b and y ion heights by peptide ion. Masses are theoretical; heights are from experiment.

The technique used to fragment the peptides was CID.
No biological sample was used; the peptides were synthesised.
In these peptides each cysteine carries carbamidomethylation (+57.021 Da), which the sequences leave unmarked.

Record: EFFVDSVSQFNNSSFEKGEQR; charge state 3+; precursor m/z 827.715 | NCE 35
MZ 1735.760 INT 0.01 "b15",
MZ 1657.756 INT 0.01 "y14",
MZ 1588.691 INT 0.01 "b14",
MZ 1501.659 INT 0.01 "b13",
MZ 1442.666 INT 0.01 "y12",
MZ 1414.627 INT 0.01 "b12",
MZ 1300.584 INT 0.01 "b11",
MZ 1295.597 INT 0.02 "y11",
MZ 1186.542 INT 0.01 "b10",
MZ 1181.555 INT 0.01 "y10",
MZ 1154.014 INT 0.01 "b20^2",
MZ 1089.984 INT 0.01 "b19^2",
MZ 1067.512 INT 0.02 "y9",
MZ 1039.473 INT 0.02 "b9",
MZ 1029.480 INT 0.30 "y18^2",
MZ 1025.463 INT 0.01 "b18^2",
MZ 996.952 INT 0.01 "b17^2",
MZ 980.480 INT 1.00 "y8",
MZ 979.946 INT 1.00 "y17^2",
MZ 911.415 INT 0.01 "b8",
MZ 893.448 INT 0.04 "y7",
MZ 878.916 INT 0.19 "y15^2",
MZ 785.866 INT 0.17 "y13^2",
MZ 746.379 INT 0.03 "y6",
MZ 725.314 INT 0.02 "b6",
MZ 721.837 INT 0.31 "y12^2",
MZ 648.302 INT 0.14 "y11^2",
MZ 638.282 INT 0.02 "b5",
MZ 617.337 INT 0.03 "y5",
MZ 591.281 INT 0.03 "y10^2",
MZ 534.259 INT 0.03 "y9^2",
MZ 523.255 INT 0.02 "b4",
MZ 489.242 INT 0.04 "y4",
MZ 447.227 INT 0.01 "y7^2",
MZ 432.220 INT 0.01 "y3",
MZ 424.187 INT 0.03 "b3",
MZ 373.693 INT 0.01 "y6^2",
MZ 309.172 INT 0.01 "y5^2",
MZ 303.178 INT 0.02 "y2",
MZ 277.118 INT 0.02 "b2",
MZ 245.124 INT 0.01 "y4^2"

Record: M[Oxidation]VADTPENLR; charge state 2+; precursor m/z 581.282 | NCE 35
MZ 1014.521 INT 0.02 "y9",
MZ 987.445 INT 0.03 "b9",
MZ 915.453 INT 1.00 "y8",
MZ 874.361 INT 0.02 "b8",
MZ 844.416 INT 0.71 "y7",
MZ 760.318 INT 0.06 "b7",
MZ 729.389 INT 0.44 "y6",
MZ 631.276 INT 0.01 "b6",
MZ 628.341 INT 0.94 "y5",
MZ 534.223 INT 0.39 "b5",
MZ 531.289 INT 0.03 "y4",
MZ 507.764 INT 0.01 "y9^2",
MZ 458.230 INT 0.01 "y8^2",
MZ 433.175 INT 0.27 "b4",
MZ 422.712 INT 0.01 "y7^2",
MZ 402.246 INT 0.07 "y3",
MZ 365.198 INT 0.01 "y6^2",
MZ 318.148 INT 0.42 "b3",
MZ 314.674 INT 0.02 "y5^2",
MZ 288.203 INT 0.06 "y2",
MZ 247.111 INT 0.35 "b2",
MZ 175.119 INT 0.04 "y1"

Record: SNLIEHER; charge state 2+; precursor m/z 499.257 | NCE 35
MZ 823.394 INT 0.15 "b7",
MZ 796.431 INT 0.23 "y6",
MZ 694.352 INT 0.06 "b6",
MZ 683.347 INT 0.81 "y5",
MZ 570.263 INT 1.00 "y4",
MZ 557.293 INT 0.04 "b5",
MZ 455.741 INT 0.13 "y7^2",
MZ 441.220 INT 0.33 "y3",
MZ 428.250 INT 0.12 "b4",
MZ 412.201 INT 0.01 "b7^2",
MZ 398.719 INT 0.51 "y6^2",
MZ 347.680 INT 0.01 "b6^2",
MZ 342.177 INT 0.04 "y5^2",
MZ 315.166 INT 0.53 "b3",
MZ 304.162 INT 0.09 "y2",
MZ 285.635 INT 0.01 "y4^2",
MZ 202.082 INT 0.45 "b2",
MZ 175.119 INT 0.06 "y1"

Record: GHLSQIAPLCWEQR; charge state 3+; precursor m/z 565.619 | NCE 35
MZ 1077.551 INT 0.01 "b10",
MZ 1059.504 INT 0.01 "y8",
MZ 988.467 INT 0.47 "y7",
MZ 917.520 INT 0.02 "b9",
MZ 891.414 INT 0.02 "y6",
MZ 804.436 INT 0.01 "b8",
MZ 778.330 INT 0.12 "y5",
MZ 760.869 INT 0.08 "b13^2",
MZ 750.885 INT 0.01 "y12^2",
MZ 707.383 INT 0.48 "b7",
MZ 696.840 INT 0.05 "b12^2",
MZ 694.343 INT 0.01 "y11^2",
MZ 650.827 INT 0.02 "y10^2",
MZ 636.346 INT 0.13 "b6",
MZ 632.319 INT 0.09 "b11^2",
MZ 618.299 INT 0.09 "y4",
MZ 586.798 INT 0.02 "y9^2",
MZ 539.279 INT 0.18 "b10^2",
MZ 530.256 INT 0.12 "y8^2",
MZ 523.262 INT 0.07 "b5",
MZ 494.737 INT 1.00 "y7^2",
MZ 459.264 INT 0.13 "b9^2",
MZ 446.211 INT 0.02 "y6^2",
MZ 432.220 INT 0.07 "y3",
MZ 402.722 INT 0.06 "b8^2",
MZ 395.204 INT 0.02 "b4",
MZ 389.669 INT 0.05 "y5^2",
MZ 354.195 INT 0.40 "b7^2",
MZ 318.677 INT 0.05 "b6^2",
MZ 309.653 INT 0.02 "y4^2",
MZ 308.172 INT 0.01 "b3",
MZ 303.178 INT 0.05 "y2",
MZ 262.135 INT 0.01 "b5^2",
MZ 198.106 INT 0.01 "b4^2",
MZ 195.088 INT 0.01 "b2",
MZ 175.119 INT 0.01 "y1"

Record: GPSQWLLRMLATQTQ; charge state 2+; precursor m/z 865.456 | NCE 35
MZ 1583.836 INT 0.07 "b14",
MZ 1575.831 INT 0.01 "y13",
MZ 1488.799 INT 0.01 "y12",
MZ 1482.789 INT 0.22 "b13",
MZ 1360.741 INT 0.02 "y11",
MZ 1354.730 INT 0.41 "b12",
MZ 1253.682 INT 0.87 "b11",
MZ 1182.645 INT 1.00 "b10",
MZ 1174.661 INT 0.04 "y10",
MZ 1069.561 INT 0.14 "b9",
MZ 1061.577 INT 0.10 "y9",
MZ 948.493 INT 0.18 "y8",
MZ 938.521 INT 0.16 "b8",
MZ 792.422 INT 0.70 "b14^2",
MZ 792.392 INT 0.70 "y7",
MZ 788.419 INT 0.03 "y13^2",
MZ 782.420 INT 0.09 "b7",
MZ 744.903 INT 0.02 "y12^2",
MZ 741.898 INT 0.28 "b13^2",
MZ 677.869 INT 0.05 "b12^2",
MZ 669.336 INT 0.07 "b6",
MZ 661.352 INT 0.09 "y6",
MZ 627.345 INT 0.04 "b11^2",
MZ 591.826 INT 0.02 "b10^2",
MZ 556.251 INT 0.02 "b5",
MZ 548.267 INT 0.32 "y5",
MZ 531.292 INT 0.06 "y9^2",
MZ 477.230 INT 0.20 "y4",
MZ 376.183 INT 0.14 "y3",
MZ 370.172 INT 0.01 "b4",
MZ 248.124 INT 0.06 "y2",
MZ 242.114 INT 0.01 "b3"

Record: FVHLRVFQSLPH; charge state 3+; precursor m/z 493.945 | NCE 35
MZ 1227.700 INT 0.01 "b10",
MZ 1114.616 INT 0.01 "b9",
MZ 1096.626 INT 0.01 "y9",
MZ 1027.584 INT 0.01 "b8",
MZ 983.542 INT 0.02 "y8",
MZ 899.525 INT 0.01 "b7",
MZ 827.441 INT 0.01 "y7",
MZ 752.457 INT 0.02 "b6",
MZ 728.373 INT 0.02 "y6",
MZ 666.880 INT 0.05 "y11^2",
MZ 662.880 INT 0.07 "b11^2",
MZ 653.388 INT 0.02 "b5",
MZ 617.346 INT 1.00 "y10^2",
MZ 614.353 INT 0.08 "b10^2",
MZ 581.304 INT 0.04 "y5",
MZ 557.811 INT 0.19 "b9^2",
MZ 548.817 INT 0.46 "y9^2",
MZ 514.295 INT 0.06 "b8^2",
MZ 497.287 INT 0.01 "b4",
MZ 453.246 INT 0.06 "y4",
MZ 450.266 INT 0.05 "b7^2",
MZ 384.203 INT 0.15 "b3",
MZ 376.732 INT 0.05 "b6^2",
MZ 366.214 INT 0.06 "y3",
MZ 364.690 INT 0.01 "y6^2",
MZ 327.198 INT 0.07 "b5^2",
MZ 291.156 INT 0.01 "y5^2",
MZ 253.130 INT 0.21 "y2",
MZ 249.147 INT 0.01 "b4^2",
MZ 247.144 INT 0.07 "b2",
MZ 227.126 INT 0.01 "y4^2",
MZ 156.077 INT 0.06 "y1"

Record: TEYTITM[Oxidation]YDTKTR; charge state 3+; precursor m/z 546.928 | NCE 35
MZ 1235.514 INT 0.01 "b10",
MZ 1134.466 INT 0.01 "b9",
MZ 1031.483 INT 0.01 "y8",
MZ 1019.439 INT 0.01 "b8",
MZ 930.435 INT 0.01 "y7",
MZ 856.376 INT 0.01 "b7",
MZ 783.400 INT 0.01 "y6",
MZ 769.364 INT 0.02 "y12^2",
MZ 732.832 INT 0.01 "b12^2",
MZ 709.340 INT 0.01 "b6",
MZ 704.842 INT 1.00 "y11^2",
MZ 682.308 INT 0.01 "b11^2",
MZ 623.311 INT 0.17 "y10^2",
MZ 620.336 INT 0.01 "y5",
MZ 608.293 INT 0.01 "b5",
MZ 572.787 INT 0.03 "y9^2",
MZ 516.245 INT 0.08 "y8^2",
MZ 505.309 INT 0.01 "y4",
MZ 495.209 INT 0.02 "b4",
MZ 465.721 INT 0.02 "y7^2",
MZ 404.262 INT 0.01 "y3",
MZ 394.161 INT 0.02 "b3",
MZ 392.203 INT 0.01 "y6^2",
MZ 276.167 INT 0.01 "y2",
MZ 253.158 INT 0.01 "y4^2",
MZ 231.098 INT 0.12 "b2",
MZ 175.119 INT 0.01 "y1"

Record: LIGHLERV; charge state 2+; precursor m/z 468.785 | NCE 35
MZ 823.478 INT 0.02 "y7",
MZ 819.484 INT 0.01 "b7",
MZ 710.394 INT 0.72 "y6",
MZ 663.382 INT 0.03 "b6",
MZ 653.373 INT 0.06 "y5",
MZ 534.340 INT 0.06 "b5",
MZ 516.314 INT 0.31 "y4",
MZ 421.256 INT 0.08 "b4",
MZ 412.243 INT 0.29 "y7^2",
MZ 410.245 INT 0.17 "b7^2",
MZ 403.230 INT 0.17 "y3",
MZ 355.701 INT 1.00 "y6^2",
MZ 332.195 INT 0.01 "b6^2",
MZ 327.190 INT 0.22 "y5^2",
MZ 284.197 INT 0.02 "b3",
MZ 274.187 INT 0.05 "y2",
MZ 227.175 INT 0.08 "b2",
MZ 211.132 INT 0.01 "b4^2"

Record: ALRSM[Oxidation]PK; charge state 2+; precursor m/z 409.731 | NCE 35
MZ 672.350 INT 0.13 "b6",
MZ 634.334 INT 0.04 "y5",
MZ 575.297 INT 0.34 "b5",
MZ 478.233 INT 0.05 "y4",
MZ 428.262 INT 0.08 "b4",
MZ 391.201 INT 1.00 "y3",
MZ 374.213 INT 0.22 "y6^2",
MZ 341.230 INT 0.09 "b3",
MZ 336.679 INT 0.08 "b6^2",
MZ 288.152 INT 0.06 "b5^2",
MZ 244.166 INT 0.45 "y2",
MZ 185.128 INT 0.07 "b2",
MZ 147.113 INT 0.13 "y1"

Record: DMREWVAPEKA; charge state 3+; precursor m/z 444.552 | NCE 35
MZ 1114.499 INT 0.01 "b9",
MZ 888.403 INT 0.08 "b7",
MZ 817.366 INT 0.26 "b6",
MZ 800.430 INT 0.11 "y7",
MZ 718.298 INT 0.23 "b5",
MZ 614.351 INT 0.12 "y6",
MZ 608.811 INT 0.02 "y10^2",
MZ 557.753 INT 0.09 "b9^2",
MZ 543.291 INT 0.16 "y9^2",
MZ 532.218 INT 0.08 "b4",
MZ 515.282 INT 1.00 "y5",
MZ 493.232 INT 0.02 "b8^2",
MZ 465.240 INT 0.02 "y8^2",
MZ 444.705 INT 0.01 "b7^2",
MZ 409.187 INT 0.97 "b6^2",
MZ 403.176 INT 0.14 "b3",
MZ 400.719 INT 0.43 "y7^2",
MZ 359.652 INT 0.21 "b5^2",
MZ 347.193 INT 0.18 "y3",
MZ 307.679 INT 0.09 "y6^2",
MZ 258.145 INT 0.62 "y5^2",
MZ 247.075 INT 0.03 "b2",
MZ 222.626 INT 0.36 "y4^2",
MZ 218.150 INT 0.36 "y2",
MZ 202.092 INT 0.02 "b3^2",
MZ 174.100 INT 0.01 "y3^2"

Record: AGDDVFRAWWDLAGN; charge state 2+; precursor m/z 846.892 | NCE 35
MZ 1564.718 INT 0.01 "y13",
MZ 1503.702 INT 0.02 "b13",
MZ 1449.691 INT 1.00 "y12",
MZ 1432.664 INT 0.24 "b12",
MZ 1334.664 INT 0.02 "y11",
MZ 1319.580 INT 0.17 "b11",
MZ 1235.596 INT 0.07 "y10",
MZ 1204.553 INT 0.45 "b10",
MZ 1088.527 INT 0.06 "y9",
MZ 1018.474 INT 0.60 "b9",
MZ 932.426 INT 0.05 "y8",
MZ 861.389 INT 0.04 "y7",
MZ 832.395 INT 0.24 "b8",
MZ 811.373 INT 0.03 "y14^2",
MZ 780.865 INT 0.31 "b14^2",
MZ 761.358 INT 0.19 "b7",
MZ 752.354 INT 0.94 "b13^2",
MZ 725.349 INT 0.02 "y12^2",
MZ 716.836 INT 0.51 "b12^2",
MZ 675.310 INT 0.26 "y6",
MZ 660.294 INT 0.14 "b11^2",
MZ 618.301 INT 0.01 "y10^2",
MZ 605.257 INT 0.04 "b6",
MZ 602.780 INT 0.02 "b10^2",
MZ 489.230 INT 0.08 "y5",
MZ 458.188 INT 0.04 "b5",
MZ 381.182 INT 0.01 "b7^2",
MZ 374.203 INT 0.04 "y4",
MZ 359.120 INT 0.02 "b4",
MZ 261.119 INT 0.03 "y3",
MZ 244.093 INT 0.08 "b3"

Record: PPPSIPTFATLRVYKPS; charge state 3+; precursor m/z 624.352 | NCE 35
MZ 1579.884 INT 0.01 "y14",
MZ 1540.852 INT 0.01 "b14",
MZ 1492.852 INT 0.01 "y13",
MZ 1379.768 INT 0.02 "y12",
MZ 1377.789 INT 0.01 "b13",
MZ 1282.715 INT 0.01 "y11",
MZ 1181.668 INT 0.01 "y10",
MZ 1122.619 INT 0.01 "b11",
MZ 1034.599 INT 0.01 "y9",
MZ 1009.535 INT 0.01 "b10",
MZ 963.562 INT 0.02 "y8",
MZ 908.488 INT 0.09 "b9",
MZ 887.499 INT 0.11 "y16^2",
MZ 883.504 INT 0.03 "b16^2",
MZ 862.515 INT 0.01 "y7",
MZ 838.972 INT 1.00 "y15^2",
MZ 837.451 INT 0.03 "b8",
MZ 834.977 INT 0.79 "b15^2",
MZ 790.446 INT 0.13 "y14^2",
MZ 770.930 INT 0.09 "b14^2",
MZ 749.430 INT 0.02 "y6",
MZ 746.930 INT 0.03 "y13^2",
MZ 690.388 INT 0.20 "y12^2",
MZ 690.382 INT 0.20 "b7",
MZ 689.398 INT 0.02 "b13^2",
MZ 641.861 INT 0.01 "y11^2",
MZ 639.864 INT 0.01 "b12^2",
MZ 591.338 INT 0.05 "y10^2",
MZ 589.334 INT 0.10 "b6",
MZ 517.803 INT 0.01 "y9^2",
MZ 494.261 INT 0.01 "y4",
MZ 492.282 INT 0.04 "b5",
MZ 482.285 INT 0.01 "y8^2",
MZ 431.761 INT 0.01 "y7^2",
MZ 379.198 INT 0.01 "b4",
MZ 375.219 INT 0.01 "y6^2",
MZ 331.198 INT 0.02 "y3",
MZ 297.168 INT 0.01 "y5^2",
MZ 292.166 INT 0.01 "b3",
MZ 203.103 INT 0.10 "y2",
MZ 195.113 INT 0.02 "b2"

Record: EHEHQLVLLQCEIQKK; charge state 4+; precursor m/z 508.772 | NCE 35
MZ 1099.589 INT 0.01 "b9",
MZ 1046.566 INT 0.01 "y8",
MZ 986.505 INT 0.01 "b8",
MZ 943.483 INT 0.01 "b15^2",
MZ 933.482 INT 0.03 "y7",
MZ 883.485 INT 0.01 "y14^2",
MZ 873.421 INT 0.01 "b7",
MZ 815.406 INT 0.03 "b13^2",
MZ 805.424 INT 0.13 "y6",
MZ 774.353 INT 0.02 "b6",
MZ 750.434 INT 0.15 "y12^2",
MZ 694.343 INT 0.01 "b11^2",
MZ 686.405 INT 0.38 "y11^2",
MZ 661.269 INT 0.01 "b5",
MZ 645.393 INT 0.12 "y5",
MZ 635.012 INT 0.03 "y15^3",
MZ 629.863 INT 0.96 "y10^2",
MZ 629.324 INT 0.05 "b15^3",
MZ 614.328 INT 0.03 "b10^2",
MZ 589.326 INT 0.31 "y14^3",
MZ 580.329 INT 1.00 "y9^2",
MZ 550.298 INT 0.07 "b9^2",
MZ 546.312 INT 0.18 "y13^3",
MZ 533.210 INT 0.05 "b4",
MZ 523.787 INT 0.30 "y8^2",
MZ 516.350 INT 0.14 "y4",
MZ 506.245 INT 0.01 "b12^3",
MZ 493.756 INT 0.11 "b8^2",
MZ 467.245 INT 0.13 "y7^2",
MZ 437.214 INT 0.09 "b7^2",
MZ 420.244 INT 0.07 "y10^3",
MZ 409.888 INT 0.03 "b10^3",
MZ 403.266 INT 0.09 "y3",
MZ 403.215 INT 0.09 "y6^2",
MZ 396.151 INT 0.05 "b3",
MZ 387.680 INT 0.10 "b6^2",
MZ 387.222 INT 0.10 "y9^3",
MZ 367.201 INT 0.05 "b9^3",
MZ 349.527 INT 0.03 "y8^3",
MZ 331.138 INT 0.03 "b5^2",
MZ 329.507 INT 0.01 "b8^3",
MZ 323.200 INT 0.03 "y5^2",
MZ 291.812 INT 0.01 "b7^3",
MZ 275.208 INT 0.03 "y2",
MZ 258.679 INT 0.09 "y4^2",
MZ 221.094 INT 0.07 "b5^3",
MZ 215.803 INT 0.01 "y5^3",
MZ 202.137 INT 0.01 "y3^2",
MZ 147.113 INT 0.01 "y1"